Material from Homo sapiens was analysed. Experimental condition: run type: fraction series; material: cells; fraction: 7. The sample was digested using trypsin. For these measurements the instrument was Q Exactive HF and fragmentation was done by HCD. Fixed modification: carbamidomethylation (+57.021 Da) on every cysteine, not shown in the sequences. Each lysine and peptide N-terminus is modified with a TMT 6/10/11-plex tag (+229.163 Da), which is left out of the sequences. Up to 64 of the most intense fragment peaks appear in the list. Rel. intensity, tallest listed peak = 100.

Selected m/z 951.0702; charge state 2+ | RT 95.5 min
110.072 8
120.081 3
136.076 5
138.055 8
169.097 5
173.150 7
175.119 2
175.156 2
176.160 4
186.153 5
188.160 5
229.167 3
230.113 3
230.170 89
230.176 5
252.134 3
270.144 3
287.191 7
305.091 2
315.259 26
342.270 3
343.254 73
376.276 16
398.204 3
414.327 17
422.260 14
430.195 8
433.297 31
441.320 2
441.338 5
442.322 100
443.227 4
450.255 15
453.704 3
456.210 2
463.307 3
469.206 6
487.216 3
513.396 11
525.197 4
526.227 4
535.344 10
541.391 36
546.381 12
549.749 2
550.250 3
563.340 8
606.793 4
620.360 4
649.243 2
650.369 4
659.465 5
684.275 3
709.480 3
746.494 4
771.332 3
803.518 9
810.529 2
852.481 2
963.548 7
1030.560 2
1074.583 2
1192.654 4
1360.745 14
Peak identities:
- 376.276: y1 +K
- 433.297: y2 +G
- 546.381: y3 +I
- 659.465: y4 +L
- 746.494: y5 +S
- 803.518: y6 +G
- 963.548: y7 +C
- 1192.654: y9 +TQ
- 1360.745: y11 +PA
- 343.254: b1 +L
- 442.322: b2 +V
- 541.391: b3 +V
- 709.480: b5 +PA
- 810.529: b6 +T
- 1074.583: y8-NH3
- 315.259: a1
- 414.327: a2
- 513.396: a3
- 169.097: internal PA
- 230.113: internal TQ
- 252.134: internal PAT-H2O
- 270.144: internal PAT
- 305.091: internal CGS
- 398.204: internal PATQ
- 230.170: intact tag
Proposed peptide: LVVPATQCGSLIGK
Estimated confidence: firm, 99%
PTMs: only the fixed ones | Mass error: +1.9 ppm | Bond coverage: 12 of 13 | From protein: Poly(rC)-binding protein 1 (PCBP1, Q15365) | Position in protein: 102-115 | Species: Homo sapiens | Neutral mass: 1900.126 Da | Stretches of unproven order: P4-A5